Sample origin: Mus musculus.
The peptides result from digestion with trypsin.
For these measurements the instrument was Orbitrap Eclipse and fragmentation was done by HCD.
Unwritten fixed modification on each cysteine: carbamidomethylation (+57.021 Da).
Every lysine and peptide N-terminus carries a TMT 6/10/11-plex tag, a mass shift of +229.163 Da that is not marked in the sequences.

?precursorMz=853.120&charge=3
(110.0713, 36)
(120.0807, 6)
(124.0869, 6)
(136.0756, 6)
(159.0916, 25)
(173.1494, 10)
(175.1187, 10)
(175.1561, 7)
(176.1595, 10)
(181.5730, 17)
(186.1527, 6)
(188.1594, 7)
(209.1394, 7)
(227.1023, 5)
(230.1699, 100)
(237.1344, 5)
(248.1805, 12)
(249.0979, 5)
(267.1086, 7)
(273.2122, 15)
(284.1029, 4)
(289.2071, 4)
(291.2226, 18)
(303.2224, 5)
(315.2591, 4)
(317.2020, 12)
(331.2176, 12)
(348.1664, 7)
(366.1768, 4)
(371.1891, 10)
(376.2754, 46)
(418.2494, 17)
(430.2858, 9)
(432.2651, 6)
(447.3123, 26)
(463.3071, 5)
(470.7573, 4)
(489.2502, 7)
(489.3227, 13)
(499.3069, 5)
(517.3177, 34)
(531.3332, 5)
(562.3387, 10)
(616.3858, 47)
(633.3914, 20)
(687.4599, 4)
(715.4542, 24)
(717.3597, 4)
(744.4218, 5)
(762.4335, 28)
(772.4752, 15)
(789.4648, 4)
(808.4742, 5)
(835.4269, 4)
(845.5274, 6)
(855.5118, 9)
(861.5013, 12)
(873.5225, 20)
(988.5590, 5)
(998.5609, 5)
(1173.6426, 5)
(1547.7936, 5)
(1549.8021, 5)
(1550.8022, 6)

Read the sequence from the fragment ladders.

Precursor neutral mass is 2556.338 Da (m/z 853.120, charge state 3+).

y series, read from the C-terminus, starting from water plus a proton (19.018):
y1 376.2754: +357.2576 = K(+229.16)
y2 447.3123: +71.0369 = A
y3 633.3914: +186.0791 = W
y4 762.4335: +129.0421 = E
y5 861.5013: +99.0678 = V
y6 998.5609: +137.0596 = H
Whole peptide (MH+) minus the last y ion: 1558.78 = a gap that this step does not resolve

b ladder as read from the N-terminus, with a proton (1.007) as the base:
b1 331.2176: +330.2103 = T with the terminal +229.16
b2 418.2494: +87.0318 = S
b3 517.3177: +99.0683 = V
b4 616.3858: +99.0681 = V
b5 715.4542: +99.0684 = V
b6 772.4752: +57.0210 = G
b7 873.5225: +101.0473 = T
b9 1173.6426: +300.1201 = maybe H + Y, or N + W; order not shown

The complement of y 998.5609 lies 386.15 from b 1173.6426: a gap that this step does not resolve

These steps get as far as TSVVVGT[gap 300.1201][gap 386.15]HVEWAK, leaving the gaps open.

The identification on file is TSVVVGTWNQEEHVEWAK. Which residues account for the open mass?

Gap 300.1201 -> WN (300.122)
Gap 386.15 -> QEE (386.144)
Calculated mass 2556.338 Da; observed 2556.338 Da.

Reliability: very strong, 99%
Matched peaks: imm. H = 110.0713; imm. W = 159.0916; internal HV-CO = 209.1394; tag ion = 230.1699; internal HV = 237.1344; internal EH-H2O = 249.0979; internal EH = 267.1086; a1 = 303.2224; y3²⁺ = 317.2020; b1 = 331.2176; internal EHV-H2O = 348.1664; internal EHV = 366.1768; y1 = 376.2754; b2 = 418.2494; y2-NH3 = 430.2858; y2 = 447.3123; a3 = 489.3227; b3-H2O = 499.3069; b3 = 517.3177; b4 = 616.3858; y3 = 633.3914; a5 = 687.4599; b5 = 715.4542; y4-H2O = 744.4218; y4 = 762.4335; b6 = 772.4752; a7 = 845.5274; b7-H2O = 855.5118; y5 = 861.5013; b7 = 873.5225; y6 = 998.5609; b9 = 1173.6426